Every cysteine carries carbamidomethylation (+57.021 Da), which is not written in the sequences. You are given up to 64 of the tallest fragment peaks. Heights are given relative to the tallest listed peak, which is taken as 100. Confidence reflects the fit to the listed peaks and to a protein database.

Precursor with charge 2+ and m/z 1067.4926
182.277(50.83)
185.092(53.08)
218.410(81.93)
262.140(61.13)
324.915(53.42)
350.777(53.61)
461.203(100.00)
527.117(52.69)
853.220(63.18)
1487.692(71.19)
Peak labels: 262.140 = y2+ +DK | 1487.692 = y13+ | 185.092 = b2+ +SP | 461.203 = b4+ +FE
Rank 1: SPFEWYGDYNSLSNVIDK, 60%
Observed mass: 2132.971 Da

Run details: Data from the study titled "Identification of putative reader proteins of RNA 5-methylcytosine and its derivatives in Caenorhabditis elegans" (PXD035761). Material from Caenorhabditis elegans was analysed. The sample: material: whole worm lysate, RNA bait pulldown; time: gravid adult; medium: NGM plates with E. coli HB101. The peptides result from digestion with trypsin. The experiment used Q Exactive as its mass spectrometer. The software merged each recognised isotope cluster into one peak at charge 1.